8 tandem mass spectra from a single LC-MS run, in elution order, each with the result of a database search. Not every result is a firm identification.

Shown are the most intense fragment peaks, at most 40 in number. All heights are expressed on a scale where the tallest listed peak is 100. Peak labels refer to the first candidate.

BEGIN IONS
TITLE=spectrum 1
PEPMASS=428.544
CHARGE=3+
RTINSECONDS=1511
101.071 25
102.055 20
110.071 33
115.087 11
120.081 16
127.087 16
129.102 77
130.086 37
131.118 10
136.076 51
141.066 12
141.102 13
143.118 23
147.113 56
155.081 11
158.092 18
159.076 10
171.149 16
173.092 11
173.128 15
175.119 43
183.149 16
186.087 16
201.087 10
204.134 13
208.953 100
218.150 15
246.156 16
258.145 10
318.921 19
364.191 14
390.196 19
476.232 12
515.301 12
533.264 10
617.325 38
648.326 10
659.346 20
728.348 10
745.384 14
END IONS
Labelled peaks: 147.11 (y1 +K), 476.23 (y4 +EAE), 129.10 (y1-18), 130.09 (y1-17), 258.15 (y2-18), 102.06 (immonium E), 110.07 (immonium H)
Ranked matches:
  DVHAAAGSVEAEK, low
Neutral mass: 1282.610 Da

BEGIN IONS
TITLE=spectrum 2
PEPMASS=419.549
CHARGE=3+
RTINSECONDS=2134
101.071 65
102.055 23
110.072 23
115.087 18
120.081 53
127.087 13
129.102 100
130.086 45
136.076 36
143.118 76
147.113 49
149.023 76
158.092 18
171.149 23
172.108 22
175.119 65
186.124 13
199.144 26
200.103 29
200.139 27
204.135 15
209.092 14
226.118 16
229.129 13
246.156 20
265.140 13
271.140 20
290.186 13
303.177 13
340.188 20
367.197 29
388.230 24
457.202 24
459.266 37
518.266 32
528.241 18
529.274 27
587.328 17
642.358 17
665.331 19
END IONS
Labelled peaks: 175.12 (y1 +R), 246.16 (y2 +A), 388.23 (y4 +AA), 459.27 (y5 +A), 587.33 (y6 +Q), 529.27 (y12^2), 200.10 (b2 +[+57.0215]-AA), 271.14 (b3 +A), 457.20 (b5 +AD), 528.24 (b6 +A), 158.09 (y1-17), 229.13 (y2-17), 101.07 (a1), 172.11 (a2)
Ranked matches:
  [+57.0215]-AAAADAAAQAAAAR, moderate
Neutral mass: 1255.625 Da

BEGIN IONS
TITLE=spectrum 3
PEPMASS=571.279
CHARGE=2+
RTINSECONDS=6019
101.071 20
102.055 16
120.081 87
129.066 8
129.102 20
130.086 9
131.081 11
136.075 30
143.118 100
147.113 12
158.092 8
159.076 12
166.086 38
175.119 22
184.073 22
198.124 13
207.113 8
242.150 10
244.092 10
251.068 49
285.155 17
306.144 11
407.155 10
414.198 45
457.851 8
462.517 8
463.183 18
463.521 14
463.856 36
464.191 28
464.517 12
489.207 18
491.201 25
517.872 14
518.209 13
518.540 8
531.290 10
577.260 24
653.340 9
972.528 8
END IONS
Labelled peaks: 166.09 (y1 +F), 285.16 (b2 +[+57.0215]-LN), 414.20 (b3 +E), 577.26 (b4 +Y), 306.14 (y3-18), 143.12 (a1), 131.08 (GT-28 internal), 159.08 (GT internal), 242.15 (IQ internal), 244.09 (NE internal), 407.16 (NEY internal), 101.07 (immonium Q), 102.06 (immonium E), 120.08 (immonium F), 136.08 (immonium Y)
Ranked matches:
  [+57.0215]-LNEYIQGTF, low
Neutral mass: 1140.543 Da

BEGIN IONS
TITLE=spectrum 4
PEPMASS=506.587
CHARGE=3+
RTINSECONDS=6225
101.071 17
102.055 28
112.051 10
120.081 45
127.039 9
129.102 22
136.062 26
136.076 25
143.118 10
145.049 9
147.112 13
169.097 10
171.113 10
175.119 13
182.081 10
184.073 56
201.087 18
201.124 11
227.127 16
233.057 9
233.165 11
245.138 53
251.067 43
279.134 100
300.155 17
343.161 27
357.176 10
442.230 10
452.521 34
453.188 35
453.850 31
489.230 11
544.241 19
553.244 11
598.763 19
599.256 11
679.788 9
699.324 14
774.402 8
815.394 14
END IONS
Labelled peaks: 182.08 (y1 +Y), 279.13 (y2 +P), 343.16 (b3 +VDQ), 442.23 (b4 +V), 699.32 (b7 +EGA), 300.16 (VAE internal), 357.18 (QVE internal), 101.07 (immonium Q), 102.06 (immonium E), 136.08 (immonium Y)
Ranked matches:
  VDQVEGAVAEVAAPY, high
Mods: none; Calculated mass: 1516.7409 Da; Source protein: Uncharacterized protein (D9Q98_001600, A0A9D4TUM8); Neutral mass: 1516.739 Da; Order not shown by the fragments: V1-Q3, E5-A7, V8-A13

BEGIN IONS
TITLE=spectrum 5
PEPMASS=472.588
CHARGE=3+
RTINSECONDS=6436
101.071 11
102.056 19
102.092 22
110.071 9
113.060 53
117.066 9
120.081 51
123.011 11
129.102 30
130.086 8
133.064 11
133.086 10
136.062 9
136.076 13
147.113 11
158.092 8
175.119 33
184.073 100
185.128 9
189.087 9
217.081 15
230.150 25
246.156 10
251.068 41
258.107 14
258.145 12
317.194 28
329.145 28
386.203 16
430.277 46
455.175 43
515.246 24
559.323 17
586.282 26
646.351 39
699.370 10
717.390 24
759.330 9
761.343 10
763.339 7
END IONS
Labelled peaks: 175.12 (y1 +R), 246.16 (y2 +A), 317.19 (y3 +A), 430.28 (y4 +L), 559.32 (y5 +E), 646.35 (y6 +S), 717.39 (y7 +A), 258.15 (b2 +[+57.0215]-SL), 386.20 (b3 +Q), 515.25 (b4 +E), 586.28 (b5 +A), 699.37 (b6 +L), 158.09 (y1-17), 117.07 (a1), 230.15 (a2), 329.15 (QEA internal), 101.07 (immonium Q), 102.06 (immonium E)
Ranked matches:
  [+57.0215]-SLQEALASELAAR, moderate
Neutral mass: 1414.742 Da

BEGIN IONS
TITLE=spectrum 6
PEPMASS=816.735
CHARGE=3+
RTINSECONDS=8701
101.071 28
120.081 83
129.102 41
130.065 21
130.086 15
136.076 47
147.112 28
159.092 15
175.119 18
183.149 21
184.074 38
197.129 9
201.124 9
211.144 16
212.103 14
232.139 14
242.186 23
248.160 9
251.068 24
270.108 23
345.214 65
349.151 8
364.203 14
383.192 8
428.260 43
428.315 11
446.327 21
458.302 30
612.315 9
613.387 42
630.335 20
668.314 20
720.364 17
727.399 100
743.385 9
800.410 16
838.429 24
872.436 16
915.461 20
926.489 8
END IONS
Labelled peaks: 147.11 (y1 +K), 248.16 (y2 +T), 345.21 (y3 +P), 458.30 (y4 +L), 727.40 (y7 +PGD), 364.20 (y7^2), 926.49 (y9 +AQ), 349.15 (b4), 129.10 (y1-18), 130.09 (y1-17), 838.43 (y8-17), 612.32 (b7-18), 101.07 (a2), 183.15 (PL-28 internal), 211.14 (PL internal), 270.11 (PGD internal), 383.19 (PGDL internal), 120.08 (immonium F), 136.08 (immonium Y), 159.09 (immonium W)
Ranked matches:
  AGYGPLAWIN[+0.9840]GGFDTAQPGDLPTK as its M+1 isotope, high
Mods: deamidation on N10; Calculated mass: 2446.1805 Da; Source protein: Rhodanese domain-containing protein (D9Q98_002938, A0A9D4TU71); Neutral mass: 2447.183 Da (M+1 peak); Order not shown by the fragments: A1-G4, P5-T15, A16-Q17, P18-D20

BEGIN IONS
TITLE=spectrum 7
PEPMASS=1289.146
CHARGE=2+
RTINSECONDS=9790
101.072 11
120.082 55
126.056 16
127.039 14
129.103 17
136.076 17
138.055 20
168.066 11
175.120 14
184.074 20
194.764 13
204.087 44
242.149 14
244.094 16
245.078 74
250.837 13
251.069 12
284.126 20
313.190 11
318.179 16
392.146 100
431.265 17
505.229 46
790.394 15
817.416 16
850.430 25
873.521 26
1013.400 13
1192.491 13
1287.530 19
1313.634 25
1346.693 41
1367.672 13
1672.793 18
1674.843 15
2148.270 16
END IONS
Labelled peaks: 318.18 (y3 +GNK), 431.27 (y4 +L), 873.52 (y8), 245.08 (b2 +DE), 392.15 (b3 +F), 505.23 (b4 +L), 817.42 (b7 +IQA), 129.10 (y1-18), 242.15 (IQ internal), 313.19 (IQA internal), 101.07 (immonium Q), 120.08 (immonium F)
Ranked matches:
  DEFLIQASPNDPDNFPFVVLGNK as its M+1 isotope, high
Mods: none; Calculated mass: 2575.2595 Da; Source protein: Uncharacterized protein (D9Q98_007492, A0A9D4YVU3); Neutral mass: 2576.277 Da (M+1 peak); Order not shown by the fragments: D1-E2, I5-A7, S8-F15, P16-V19, G21-K23

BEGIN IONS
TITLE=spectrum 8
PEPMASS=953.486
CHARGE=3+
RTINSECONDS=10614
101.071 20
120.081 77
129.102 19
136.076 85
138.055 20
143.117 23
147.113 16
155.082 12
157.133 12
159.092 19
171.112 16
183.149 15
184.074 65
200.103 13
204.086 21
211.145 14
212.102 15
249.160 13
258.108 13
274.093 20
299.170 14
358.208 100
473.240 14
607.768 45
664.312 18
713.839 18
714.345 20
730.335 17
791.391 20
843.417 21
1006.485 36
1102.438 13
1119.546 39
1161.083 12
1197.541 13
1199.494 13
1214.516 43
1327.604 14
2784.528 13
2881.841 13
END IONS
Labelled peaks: 147.11 (y1 +K), 358.21 (y3 +PN), 473.24 (y4 +D), 730.34 (y7 +DAA), 843.42 (y8 +L), 1006.49 (y9 +Y), 1119.55 (y10 +L), 171.11 (b2 +LG), 1214.52 (b12), 1327.60 (b13 +I), 129.10 (y1-18), 143.12 (a2), 155.08 (GP internal), 200.10 (AQ internal), 212.10 (PN internal), 258.11 (DAA internal), 299.17 (ANL internal), 101.07 (immonium Q), 136.08 (immonium Y)
Ranked matches:
  LGGPVDDDM[+15.9949]ANLIVAQLLYLDAADPNK as its M+1 isotope, high
Mods: oxidation on M9; Calculated mass: 2856.4215 Da; Source protein: ATP-dependent Clp protease proteolytic subunit (D9Q98_010021, A0A9D4TFV6); Neutral mass: 2857.436 Da (M+1 peak); Order not shown by the fragments: L1-G2, G3-L12, V14-L17, D21-A23, P25-N26

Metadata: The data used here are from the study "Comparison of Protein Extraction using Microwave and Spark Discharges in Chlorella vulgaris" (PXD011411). Sample: Chlorella vulgaris. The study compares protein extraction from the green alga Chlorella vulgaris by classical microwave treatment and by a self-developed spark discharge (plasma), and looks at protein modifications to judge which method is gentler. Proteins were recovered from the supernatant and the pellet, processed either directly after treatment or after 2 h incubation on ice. Recorded for this sample: material: whole cells; treatment: spark discharge; extract: pellet; time: directly processed. Enzyme: trypsin. Peptides were fragmented with HCD and the spectra were recorded on Q Exactive.